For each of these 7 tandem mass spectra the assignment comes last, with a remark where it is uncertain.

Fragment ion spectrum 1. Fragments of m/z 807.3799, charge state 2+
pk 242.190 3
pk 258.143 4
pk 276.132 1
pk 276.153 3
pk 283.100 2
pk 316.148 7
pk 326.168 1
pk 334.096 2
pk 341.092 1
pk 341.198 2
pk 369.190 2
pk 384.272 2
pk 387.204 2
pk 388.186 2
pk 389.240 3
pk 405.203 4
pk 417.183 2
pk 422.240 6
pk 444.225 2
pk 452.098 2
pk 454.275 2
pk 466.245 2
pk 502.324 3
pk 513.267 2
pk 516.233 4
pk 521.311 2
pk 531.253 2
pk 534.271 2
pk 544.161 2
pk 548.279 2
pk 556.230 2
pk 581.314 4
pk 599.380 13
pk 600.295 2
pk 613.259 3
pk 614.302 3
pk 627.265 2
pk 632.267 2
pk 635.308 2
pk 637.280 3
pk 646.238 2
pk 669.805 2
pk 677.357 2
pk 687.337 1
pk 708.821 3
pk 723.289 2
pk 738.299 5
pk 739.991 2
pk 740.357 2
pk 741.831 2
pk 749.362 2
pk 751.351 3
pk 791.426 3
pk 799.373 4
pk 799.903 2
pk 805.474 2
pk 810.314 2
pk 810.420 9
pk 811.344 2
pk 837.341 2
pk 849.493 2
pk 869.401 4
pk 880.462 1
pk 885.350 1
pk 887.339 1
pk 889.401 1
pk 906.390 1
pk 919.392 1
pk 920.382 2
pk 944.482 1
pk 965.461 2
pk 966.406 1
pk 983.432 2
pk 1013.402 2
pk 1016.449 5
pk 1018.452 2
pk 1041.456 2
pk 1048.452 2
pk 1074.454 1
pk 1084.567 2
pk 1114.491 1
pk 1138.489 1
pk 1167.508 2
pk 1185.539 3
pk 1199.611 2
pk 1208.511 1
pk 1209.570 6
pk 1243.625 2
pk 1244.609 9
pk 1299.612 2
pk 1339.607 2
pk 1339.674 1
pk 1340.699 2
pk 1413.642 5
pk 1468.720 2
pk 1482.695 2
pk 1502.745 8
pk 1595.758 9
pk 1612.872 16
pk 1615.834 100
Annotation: y2 (276.153) | y3 (405.203) | y4 (556.230) | y7 (869.401) | y8 (983.432) | y10 (1185.539) | y12 (1413.642) | b3 (316.148) | b11 (1209.570) | y2-H2O (258.143) | y6-H2O (738.299) | y8-NH3 (966.406) | y10-H2O (1167.508) | y13-H2O (1482.695) | y13-H2O^2 (741.831)
Call: ISDLTTNLAEEEEK and a sodium ion in place of a proton (+21.982 Da), position not fixed by the fragments (confidence 40%)

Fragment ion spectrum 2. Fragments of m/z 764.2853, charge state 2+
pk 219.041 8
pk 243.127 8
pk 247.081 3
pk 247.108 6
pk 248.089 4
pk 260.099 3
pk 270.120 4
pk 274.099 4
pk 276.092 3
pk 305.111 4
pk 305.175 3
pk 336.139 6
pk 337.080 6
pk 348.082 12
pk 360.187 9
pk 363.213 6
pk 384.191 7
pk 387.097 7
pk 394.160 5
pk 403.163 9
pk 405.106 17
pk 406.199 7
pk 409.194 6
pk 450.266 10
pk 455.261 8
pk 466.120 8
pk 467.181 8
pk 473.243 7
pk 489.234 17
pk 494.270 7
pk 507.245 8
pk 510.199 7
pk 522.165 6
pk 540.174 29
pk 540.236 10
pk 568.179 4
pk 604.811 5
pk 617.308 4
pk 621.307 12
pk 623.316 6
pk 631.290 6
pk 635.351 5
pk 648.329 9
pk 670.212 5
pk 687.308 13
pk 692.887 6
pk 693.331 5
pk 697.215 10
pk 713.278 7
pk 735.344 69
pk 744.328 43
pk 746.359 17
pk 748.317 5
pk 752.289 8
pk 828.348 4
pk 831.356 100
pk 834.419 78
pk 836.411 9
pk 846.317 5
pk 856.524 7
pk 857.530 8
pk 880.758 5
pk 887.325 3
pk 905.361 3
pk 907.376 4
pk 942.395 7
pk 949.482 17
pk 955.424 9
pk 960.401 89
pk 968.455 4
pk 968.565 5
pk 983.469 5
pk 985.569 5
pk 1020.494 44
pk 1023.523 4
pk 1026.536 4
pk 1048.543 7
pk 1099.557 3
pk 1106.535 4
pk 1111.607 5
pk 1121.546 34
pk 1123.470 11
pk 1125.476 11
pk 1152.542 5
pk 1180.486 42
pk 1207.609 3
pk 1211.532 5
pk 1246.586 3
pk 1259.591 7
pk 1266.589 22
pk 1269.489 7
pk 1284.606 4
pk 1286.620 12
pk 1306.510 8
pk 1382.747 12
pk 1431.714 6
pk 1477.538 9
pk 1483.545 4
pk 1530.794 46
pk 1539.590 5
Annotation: y3 (409.194) | y4 (540.236) | y5 (687.308) | y6 (744.328) | y7 (831.356) | y8 (960.401) | y9 (1123.470) | y10 (1180.486) | b2 (219.041) | b3 (348.082) | b4 (405.106) | b5 (568.179) | b6 (697.215) | y8-H2O (942.395) | b4-H2O (387.097) | a5 (540.174) | int(GFM) (336.139) | int(GFMM) (467.181)
Call: CDEGYESGFMMMK (confidence 99%)

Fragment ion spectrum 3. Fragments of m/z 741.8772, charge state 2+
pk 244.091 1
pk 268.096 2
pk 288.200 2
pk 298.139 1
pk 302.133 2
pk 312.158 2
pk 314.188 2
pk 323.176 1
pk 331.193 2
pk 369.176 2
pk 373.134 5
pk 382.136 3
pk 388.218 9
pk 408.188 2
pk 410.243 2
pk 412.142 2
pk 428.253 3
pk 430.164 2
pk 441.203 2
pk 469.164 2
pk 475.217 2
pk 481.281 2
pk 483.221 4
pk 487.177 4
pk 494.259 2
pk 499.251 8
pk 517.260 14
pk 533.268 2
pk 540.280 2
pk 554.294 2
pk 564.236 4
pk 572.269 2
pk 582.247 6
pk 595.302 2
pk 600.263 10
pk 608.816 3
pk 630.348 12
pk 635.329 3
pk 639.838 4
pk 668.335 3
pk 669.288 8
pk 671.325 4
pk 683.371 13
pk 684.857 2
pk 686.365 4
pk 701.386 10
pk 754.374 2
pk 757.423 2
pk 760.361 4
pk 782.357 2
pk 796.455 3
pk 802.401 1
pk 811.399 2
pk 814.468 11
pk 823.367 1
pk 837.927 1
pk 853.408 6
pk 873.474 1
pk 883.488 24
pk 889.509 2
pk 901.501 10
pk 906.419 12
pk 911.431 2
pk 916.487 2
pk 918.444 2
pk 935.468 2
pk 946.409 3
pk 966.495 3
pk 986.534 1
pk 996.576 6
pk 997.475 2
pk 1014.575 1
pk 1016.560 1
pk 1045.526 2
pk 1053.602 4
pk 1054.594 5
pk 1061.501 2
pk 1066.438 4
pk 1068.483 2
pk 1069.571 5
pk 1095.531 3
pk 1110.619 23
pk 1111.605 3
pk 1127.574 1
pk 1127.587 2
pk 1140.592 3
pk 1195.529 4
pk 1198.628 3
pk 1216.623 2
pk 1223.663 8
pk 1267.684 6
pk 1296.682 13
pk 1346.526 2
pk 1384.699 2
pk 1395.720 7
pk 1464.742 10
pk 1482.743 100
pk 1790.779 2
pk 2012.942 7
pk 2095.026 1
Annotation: y3 (331.193) | y4 (388.218) | y5 (517.260) | y6 (630.348) | y7 (701.386) | y8 (814.468) | y9 (883.488) | y10 (996.576) | y11 (1053.602) | y12 (1110.619) | y14 (1296.682) | b3 (244.091) | b4 (373.134) | b5 (430.164) | b6 (487.177) | b7 (600.263) | b8 (669.288) | b9 (782.357) | b10 (853.408) | b11 (966.495) | b12 (1095.531) | y5-H2O (499.251) | y7-H2O (683.371) | y8-H2O (796.455) | y14-H2O^2 (639.838) | b5-H2O (412.142) | b6-H2O (469.164) | b7-H2O (582.247) | a7 (572.269) | a9 (754.374) | p (1482.743)
Call: DAGEGGLS(-h2o)LAIEGPSK (confidence 90%)

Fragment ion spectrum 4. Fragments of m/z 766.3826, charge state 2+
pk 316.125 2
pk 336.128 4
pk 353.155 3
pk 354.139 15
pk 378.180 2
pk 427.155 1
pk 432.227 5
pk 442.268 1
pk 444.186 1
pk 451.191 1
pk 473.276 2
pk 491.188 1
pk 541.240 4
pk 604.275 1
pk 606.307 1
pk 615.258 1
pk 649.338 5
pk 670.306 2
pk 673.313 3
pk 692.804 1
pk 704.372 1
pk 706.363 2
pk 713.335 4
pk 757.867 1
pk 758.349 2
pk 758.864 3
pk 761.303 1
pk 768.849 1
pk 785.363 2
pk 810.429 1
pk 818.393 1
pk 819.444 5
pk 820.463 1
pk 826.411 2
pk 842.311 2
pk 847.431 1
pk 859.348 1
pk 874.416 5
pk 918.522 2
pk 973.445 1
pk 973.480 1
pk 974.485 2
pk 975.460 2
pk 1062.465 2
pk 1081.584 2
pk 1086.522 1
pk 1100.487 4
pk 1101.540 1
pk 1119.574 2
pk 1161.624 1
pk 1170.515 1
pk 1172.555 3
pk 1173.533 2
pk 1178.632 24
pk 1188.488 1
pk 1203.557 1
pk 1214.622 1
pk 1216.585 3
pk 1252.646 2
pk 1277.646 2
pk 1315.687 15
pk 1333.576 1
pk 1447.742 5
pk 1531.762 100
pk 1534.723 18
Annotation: y6 (706.363) | y7 (819.444) | y8 (918.522) | y9 (1081.584) | y10 (1178.632) | y11 (1315.687) | b3 (354.139) | b4 (451.191) | b6 (713.335) | b7 (826.411) | y10-NH3 (1161.624) | y11-H2O^2 (649.338) | b3-H2O (336.128) | p-NH3^2 (757.867) | p (1531.762) | int(PYVL) (473.276)
Call: SQ(deam)HPYVLTEDTLK (confidence 95%)

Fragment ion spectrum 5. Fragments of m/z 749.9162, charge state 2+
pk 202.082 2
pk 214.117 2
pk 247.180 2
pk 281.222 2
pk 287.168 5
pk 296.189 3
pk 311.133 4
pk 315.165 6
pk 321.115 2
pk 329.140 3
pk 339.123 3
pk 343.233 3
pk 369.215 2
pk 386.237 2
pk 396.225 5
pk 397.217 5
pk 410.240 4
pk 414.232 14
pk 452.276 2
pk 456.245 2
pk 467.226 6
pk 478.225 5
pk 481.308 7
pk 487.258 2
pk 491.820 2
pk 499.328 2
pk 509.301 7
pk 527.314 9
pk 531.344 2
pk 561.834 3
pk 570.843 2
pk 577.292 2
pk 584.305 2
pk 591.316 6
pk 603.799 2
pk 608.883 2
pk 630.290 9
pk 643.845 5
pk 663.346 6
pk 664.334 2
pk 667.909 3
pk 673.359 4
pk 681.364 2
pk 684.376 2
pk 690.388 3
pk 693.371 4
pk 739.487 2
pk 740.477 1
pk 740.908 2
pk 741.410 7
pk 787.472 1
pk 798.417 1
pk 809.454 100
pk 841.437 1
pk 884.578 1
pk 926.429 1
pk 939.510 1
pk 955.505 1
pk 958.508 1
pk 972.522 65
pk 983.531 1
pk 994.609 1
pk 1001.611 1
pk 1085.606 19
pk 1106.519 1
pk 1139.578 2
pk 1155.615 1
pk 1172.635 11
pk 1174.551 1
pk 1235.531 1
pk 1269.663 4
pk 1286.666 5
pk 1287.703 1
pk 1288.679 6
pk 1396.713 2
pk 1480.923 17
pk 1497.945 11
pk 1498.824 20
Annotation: y3 (343.233) | y8 (809.454) | y9 (972.522) | y10 (1085.606) | y11 (1172.635) | y12 (1286.666) | y12^2 (643.845) | y13^2 (693.371) | b4 (414.232) | b5 (527.314) | b6 (690.388) | y9-NH3 (955.505) | y11-NH3 (1155.615) | y12-NH3 (1269.663) | y13-H2O^2 (684.376) | b4-H2O (396.225) | b5-H2O (509.301) | b6-NH3 (673.359) | b11-NH3 (1139.578) | a5 (499.328) | p-H2O^2 (740.908) | p-NH3^2 (741.410) | p (1498.824) | int(NS) (202.082) | int(VN) (214.117) | int(NSL) (315.165) | int(PD(-h2o)GSK) (467.226)
Call: LVNSLYPD(-h2o)GSKPVK (confidence 50%); alternatively LVNSLYPDGS(-h2o)KPVK (confidence 25%)
The fragments leave the site open.

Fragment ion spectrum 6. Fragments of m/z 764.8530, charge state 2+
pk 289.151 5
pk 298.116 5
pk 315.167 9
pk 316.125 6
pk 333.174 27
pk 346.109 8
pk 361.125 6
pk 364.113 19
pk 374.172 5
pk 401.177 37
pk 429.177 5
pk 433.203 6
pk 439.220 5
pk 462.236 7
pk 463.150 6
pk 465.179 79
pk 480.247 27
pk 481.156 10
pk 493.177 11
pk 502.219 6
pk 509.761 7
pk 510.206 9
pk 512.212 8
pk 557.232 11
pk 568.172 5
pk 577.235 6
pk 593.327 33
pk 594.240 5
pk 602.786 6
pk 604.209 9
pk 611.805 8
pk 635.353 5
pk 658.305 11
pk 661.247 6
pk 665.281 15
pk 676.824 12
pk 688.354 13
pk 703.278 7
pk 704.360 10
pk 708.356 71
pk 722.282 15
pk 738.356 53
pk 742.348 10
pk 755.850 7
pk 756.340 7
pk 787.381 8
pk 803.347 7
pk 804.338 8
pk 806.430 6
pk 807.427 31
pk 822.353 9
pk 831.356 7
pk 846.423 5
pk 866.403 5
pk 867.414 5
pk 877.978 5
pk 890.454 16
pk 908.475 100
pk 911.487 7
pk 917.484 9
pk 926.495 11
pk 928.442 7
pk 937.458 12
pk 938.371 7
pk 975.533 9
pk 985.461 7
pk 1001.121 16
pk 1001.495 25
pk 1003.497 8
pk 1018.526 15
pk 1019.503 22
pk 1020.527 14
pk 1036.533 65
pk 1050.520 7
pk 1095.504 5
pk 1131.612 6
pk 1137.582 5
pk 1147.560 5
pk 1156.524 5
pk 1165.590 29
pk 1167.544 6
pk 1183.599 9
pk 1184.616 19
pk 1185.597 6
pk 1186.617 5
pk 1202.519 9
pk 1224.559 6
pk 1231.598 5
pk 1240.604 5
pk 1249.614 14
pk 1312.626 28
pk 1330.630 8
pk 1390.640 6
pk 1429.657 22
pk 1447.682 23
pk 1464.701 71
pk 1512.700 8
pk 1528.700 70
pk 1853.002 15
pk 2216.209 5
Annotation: y3 (333.174) | y4 (480.247) | y5 (593.327) | y6 (708.356) | y7 (807.427) | y8 (908.475) | y9 (1036.533) | y10 (1183.599) | y11 (1330.630) | b3 (346.109) | b4 (493.177) | b6 (722.282) | y3-H2O (315.167) | y4-H2O (462.236) | y8-H2O (890.454) | y9-H2O (1018.526) | y9-NH3 (1019.503) | y9-H2O^2 (509.761) | y10-H2O (1165.590) | y11-H2O (1312.626) | b4-CH4SO (429.177) | b5-CH4SO (557.232) | b5-NH3 (604.209) | b7-H2O (803.347) | b9-CH4SO (985.461) | a4 (465.179) | p-H2O^2 (755.850) | p-NH3^2 (756.340) | p (1528.700)
Call: TD(-h2o)M(ox)FQTVDLFEGK (confidence 30%); alternatively T(-h2o)DM(ox)FQTVDLFEGK (confidence 25%)
The fragments leave the site open.

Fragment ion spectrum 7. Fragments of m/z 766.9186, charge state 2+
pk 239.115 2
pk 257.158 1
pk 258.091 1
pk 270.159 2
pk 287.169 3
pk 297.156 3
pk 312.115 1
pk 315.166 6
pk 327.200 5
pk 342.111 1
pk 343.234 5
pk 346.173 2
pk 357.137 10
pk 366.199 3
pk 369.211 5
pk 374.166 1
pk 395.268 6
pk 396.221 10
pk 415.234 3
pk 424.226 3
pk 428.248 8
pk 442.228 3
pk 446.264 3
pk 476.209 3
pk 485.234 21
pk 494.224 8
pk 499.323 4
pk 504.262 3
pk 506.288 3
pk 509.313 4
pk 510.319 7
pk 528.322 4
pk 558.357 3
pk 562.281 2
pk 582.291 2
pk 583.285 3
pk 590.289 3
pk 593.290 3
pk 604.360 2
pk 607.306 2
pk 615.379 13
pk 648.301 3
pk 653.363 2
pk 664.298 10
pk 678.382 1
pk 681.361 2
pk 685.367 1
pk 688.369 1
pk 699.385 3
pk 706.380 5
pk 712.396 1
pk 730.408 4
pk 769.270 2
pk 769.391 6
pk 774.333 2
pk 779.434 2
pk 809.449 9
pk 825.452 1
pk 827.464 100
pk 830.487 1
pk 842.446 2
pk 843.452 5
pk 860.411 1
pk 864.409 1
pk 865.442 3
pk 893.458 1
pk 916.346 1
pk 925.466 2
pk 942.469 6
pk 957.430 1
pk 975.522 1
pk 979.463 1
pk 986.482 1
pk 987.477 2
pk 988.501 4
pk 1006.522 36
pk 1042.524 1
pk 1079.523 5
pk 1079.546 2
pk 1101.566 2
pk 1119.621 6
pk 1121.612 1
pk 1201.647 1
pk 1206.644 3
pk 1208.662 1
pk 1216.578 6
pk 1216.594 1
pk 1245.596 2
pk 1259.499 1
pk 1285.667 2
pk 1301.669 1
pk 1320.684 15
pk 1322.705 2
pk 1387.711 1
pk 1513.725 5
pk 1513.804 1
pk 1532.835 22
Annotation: -
Call: none found

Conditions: The sample analysed here came from Homo sapiens. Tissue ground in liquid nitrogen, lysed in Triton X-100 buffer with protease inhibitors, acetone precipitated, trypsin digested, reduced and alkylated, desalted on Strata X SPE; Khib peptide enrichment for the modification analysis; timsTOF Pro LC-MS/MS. Digestion was done with trypsin. The mass spectrometer was timsTOF Pro. Fragments with a clear isotope pattern were recalculated as singly charged ions.